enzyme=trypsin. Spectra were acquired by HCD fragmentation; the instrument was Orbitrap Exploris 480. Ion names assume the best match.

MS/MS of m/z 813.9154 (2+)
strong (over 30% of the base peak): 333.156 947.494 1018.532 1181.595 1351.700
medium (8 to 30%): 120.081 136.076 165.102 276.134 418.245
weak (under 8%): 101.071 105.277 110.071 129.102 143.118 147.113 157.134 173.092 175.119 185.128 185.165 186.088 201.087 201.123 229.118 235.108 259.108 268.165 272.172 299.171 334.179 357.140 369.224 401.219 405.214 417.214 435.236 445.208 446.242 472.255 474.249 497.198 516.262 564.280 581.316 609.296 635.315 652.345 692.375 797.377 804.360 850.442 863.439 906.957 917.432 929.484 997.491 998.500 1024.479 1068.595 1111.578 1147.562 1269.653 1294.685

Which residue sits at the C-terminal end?
Arginine, written R.

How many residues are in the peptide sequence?
15 amino acid residues.

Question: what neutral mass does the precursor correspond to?
Computed: 1625.816 Da. Method: (m/z − 1.00728) × 2.

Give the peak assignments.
[(101.071, "imm. Q"), (120.081, "imm. F"), (136.076, "imm. Y"), (175.119, "y1"), (186.088, "internal QG"), (201.123, "internal TV"), (235.108, "internal YA"), (259.108, "b2-17"), (272.172, "y2"), (276.134, "b2"), (299.171, "internal QGL"), (333.156, "b3"), (334.179, "internal GLY"), (405.214, "internal GLYA"), (417.214, "y8-17(2+)"), (418.245, "a4"), (435.236, "y3"), (446.242, "b4"), (474.249, "y9(2+)"), (692.375, "y6"), (850.442, "y8"), (929.484, "y9-18"), (947.494, "y9"), (1018.532, "y10"), (1181.595, "y11"), (1294.685, "y12"), (1351.700, "y13")]

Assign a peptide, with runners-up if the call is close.
1) FQGLYAPSAGTVYPR - 0.99

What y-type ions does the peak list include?
y1, y2, y3, y6, y8, y9, y10, y11, y12 and y13.

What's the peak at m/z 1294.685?
m/z: 1294.685 | Ion: y12 | Description: the last 12 residues (LYAPSAGTVYPR), charge 1+